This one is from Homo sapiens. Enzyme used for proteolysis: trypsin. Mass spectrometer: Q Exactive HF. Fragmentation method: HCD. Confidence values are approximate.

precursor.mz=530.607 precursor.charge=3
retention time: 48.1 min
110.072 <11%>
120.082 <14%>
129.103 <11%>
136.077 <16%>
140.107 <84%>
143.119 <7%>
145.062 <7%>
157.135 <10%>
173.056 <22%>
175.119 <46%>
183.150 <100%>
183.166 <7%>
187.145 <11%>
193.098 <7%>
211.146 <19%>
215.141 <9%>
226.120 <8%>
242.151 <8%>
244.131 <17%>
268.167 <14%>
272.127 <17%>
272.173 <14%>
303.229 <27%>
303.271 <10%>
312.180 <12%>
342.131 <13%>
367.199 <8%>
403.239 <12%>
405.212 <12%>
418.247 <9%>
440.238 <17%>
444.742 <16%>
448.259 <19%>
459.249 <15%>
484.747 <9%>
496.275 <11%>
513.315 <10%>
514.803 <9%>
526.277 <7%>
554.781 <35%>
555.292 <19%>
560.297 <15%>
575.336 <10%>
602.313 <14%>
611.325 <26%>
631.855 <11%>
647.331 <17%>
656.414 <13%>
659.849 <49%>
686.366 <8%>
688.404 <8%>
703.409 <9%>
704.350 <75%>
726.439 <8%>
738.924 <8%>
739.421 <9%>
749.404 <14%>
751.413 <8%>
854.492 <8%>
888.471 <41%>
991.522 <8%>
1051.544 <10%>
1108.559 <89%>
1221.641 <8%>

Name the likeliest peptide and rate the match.
DGVPIGYK[Propionyl]GSTFHR [probable, 90%]

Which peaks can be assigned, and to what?
175.12 y1, 312.18 y2, 459.25 y3, 560.30 y4, 647.33 y5, 704.35 y6, 888.47 y7, 444.74 y7++, 1051.54 y8, 526.28 y8++, 1108.56 y9, 554.78 y9++, 1221.64 y10, 611.33 y10++, 659.85 y11++, 440.24 y11+++, 173.06 b2, 272.13 b3, 602.31 y10-H2O++, 145.06 a2, 244.13 a3, 183.15 int PI-CO, 211.15 int PI, 242.15 int K[Propionyl]G, 268.17 int PIG, 405.21 int GYK[Propionyl], 110.07 imm(H), 120.08 imm(F), 136.08 imm(Y)